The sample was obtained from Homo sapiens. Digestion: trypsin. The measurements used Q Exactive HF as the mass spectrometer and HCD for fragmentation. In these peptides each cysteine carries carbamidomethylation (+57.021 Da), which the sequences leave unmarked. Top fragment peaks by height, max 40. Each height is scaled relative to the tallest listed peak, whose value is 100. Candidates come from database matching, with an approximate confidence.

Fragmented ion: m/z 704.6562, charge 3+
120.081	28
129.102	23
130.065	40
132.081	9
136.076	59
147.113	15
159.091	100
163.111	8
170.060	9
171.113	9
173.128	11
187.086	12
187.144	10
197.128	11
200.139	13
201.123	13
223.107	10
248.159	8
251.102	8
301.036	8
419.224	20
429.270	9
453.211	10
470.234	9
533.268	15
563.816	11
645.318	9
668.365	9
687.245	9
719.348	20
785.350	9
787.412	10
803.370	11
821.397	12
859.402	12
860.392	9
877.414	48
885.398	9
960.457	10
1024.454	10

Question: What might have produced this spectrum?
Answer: {"LGNGQFGEVWM[+15.9949]GTWNGNTK": "99%"}

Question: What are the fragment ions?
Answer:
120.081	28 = imm. F
129.102	23 = y(1)-H2O
130.065	40 = unknown
132.081	9 = unknown
136.076	59 = unknown
147.113	15 = y(1)
159.091	100 = imm. W
163.111	8 = unknown
170.060	9 = unknown
171.113	9 = b(2)
173.128	11 = unknown
187.086	12 = unknown
187.144	10 = unknown
197.128	11 = unknown
200.139	13 = unknown
201.123	13 = unknown
223.107	10 = unknown
248.159	8 = y(2)
251.102	8 = unknown
301.036	8 = unknown
419.224	20 = y(4)
429.270	9 = unknown
453.211	10 = b(5)-NH3
470.234	9 = b(5)
533.268	15 = y(5)
563.816	11 = unknown
645.318	9 = unknown
668.365	9 = unknown
687.245	9 = unknown
719.348	20 = y(6)
785.350	9 = b(8)-H2O
787.412	10 = unknown
803.370	11 = b(8)
821.397	12 = unknown
859.402	12 = y(8)-H2O
860.392	9 = y(8)-NH3
877.414	48 = y(8)
885.398	9 = unknown
960.457	10 = y(9)-CH4SO
1024.454	10 = y(9)

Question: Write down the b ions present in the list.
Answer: b2, b5 and b8.

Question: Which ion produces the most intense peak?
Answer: That's imm. W at m/z 159.091, in other words the immonium ion of tryptophan.